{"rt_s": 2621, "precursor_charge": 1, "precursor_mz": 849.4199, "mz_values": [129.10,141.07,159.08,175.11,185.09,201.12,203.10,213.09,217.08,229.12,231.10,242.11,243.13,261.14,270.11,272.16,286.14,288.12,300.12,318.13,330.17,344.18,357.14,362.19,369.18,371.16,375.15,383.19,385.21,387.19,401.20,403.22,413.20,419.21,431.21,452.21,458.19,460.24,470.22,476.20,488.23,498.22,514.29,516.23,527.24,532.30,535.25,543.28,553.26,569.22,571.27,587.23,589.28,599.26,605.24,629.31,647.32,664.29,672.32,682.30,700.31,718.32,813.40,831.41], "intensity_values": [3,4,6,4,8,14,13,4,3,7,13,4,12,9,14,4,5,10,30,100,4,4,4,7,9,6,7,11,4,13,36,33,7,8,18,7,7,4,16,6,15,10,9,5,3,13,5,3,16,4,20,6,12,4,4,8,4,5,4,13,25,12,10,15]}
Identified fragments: y2 = 261.14 | y3 = 362.19 | y4 = 419.21 | y5 = 532.30 | y6 = 647.32 | b2 = 203.10 | b3 = 318.13 | b4 = 431.21 | b5 = 488.23 | b6 = 589.28 | b7 = 718.32 | y2-H2O = 243.13 | y3-H2O = 344.18 | y4-H2O = 401.20 | y5-H2O = 514.29 | y6-H2O = 629.31 | b4-H2O = 413.20 | b5-H2O = 470.22 | b6-H2O = 571.27 | b7-H2O = 700.31 | a2 = 175.11 | a4 = 403.22 | a5 = 460.24 | precursor-H2O = 831.41 | GT-H2O internal = 141.07 | GT internal = 159.08 | DI-CO internal = 201.12 | TE-H2O internal = 213.09 | TD internal = 217.08 | DI internal = 229.12 | TE internal = 231.10 | GTE-H2O internal = 270.11 | IGT internal = 272.16 | DIG internal = 286.14 | GTE internal = 288.12 | TDI internal = 330.17 | TDIG internal = 387.19
What it could be: {"TTDIGTEL": "99%"}
PTMs: none
Molecular formula: C35H60N8O16
Error: -0.1 ppm
Matched intensity: 72%
Cleavages seen: 6 of 7

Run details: The specimen is from Homo sapiens. Conditions of this sample: strain: LP-1; material: cell line MHC class I immunopeptides; extract: 20% acetonitrile C18 elution. Enzyme field: none; sample not digested. Fragmentation was carried out by HCD, with Q Exactive as the instrument.